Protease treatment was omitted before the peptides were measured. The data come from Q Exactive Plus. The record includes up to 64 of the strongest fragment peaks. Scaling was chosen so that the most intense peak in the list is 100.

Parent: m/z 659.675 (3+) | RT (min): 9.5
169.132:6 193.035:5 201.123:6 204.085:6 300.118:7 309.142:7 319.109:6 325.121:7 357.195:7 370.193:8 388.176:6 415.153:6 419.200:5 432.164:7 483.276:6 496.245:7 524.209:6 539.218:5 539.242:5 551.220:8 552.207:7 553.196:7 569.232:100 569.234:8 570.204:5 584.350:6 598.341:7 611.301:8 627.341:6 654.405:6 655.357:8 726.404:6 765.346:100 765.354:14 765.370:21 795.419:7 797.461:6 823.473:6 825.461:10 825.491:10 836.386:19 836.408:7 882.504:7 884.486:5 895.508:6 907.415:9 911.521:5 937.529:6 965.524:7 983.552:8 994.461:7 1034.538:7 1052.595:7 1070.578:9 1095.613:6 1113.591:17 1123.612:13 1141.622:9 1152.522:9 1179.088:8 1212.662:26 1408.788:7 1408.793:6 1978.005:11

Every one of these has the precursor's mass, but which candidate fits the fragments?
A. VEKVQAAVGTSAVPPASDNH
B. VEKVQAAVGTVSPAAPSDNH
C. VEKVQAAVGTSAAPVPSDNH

C - VEKVQAAVGTSAAPVPSDNH. In terms of matched b and y ions, the counts are 11 for A, 9 for B and 16 for C.

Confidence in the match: very strong
Marked peaks:
569.232 y5
1212.662 b13
836.386 y8
765.354 y7
1123.612 b12-H2O
825.491 b8
1070.578 b11
1141.622 b12
1152.522 y12
907.415 y9
983.552 b10
655.357 b14²⁺
551.220 y5-H2O
300.118 int(PSD)
882.504 b9
1408.788 b15
552.207 y5-NH3
994.461 y10
965.524 b10-H2O
483.276 b10-H2O²⁺
584.350 b5
201.123 a2
726.404 b7
539.242 y11-H2O²⁺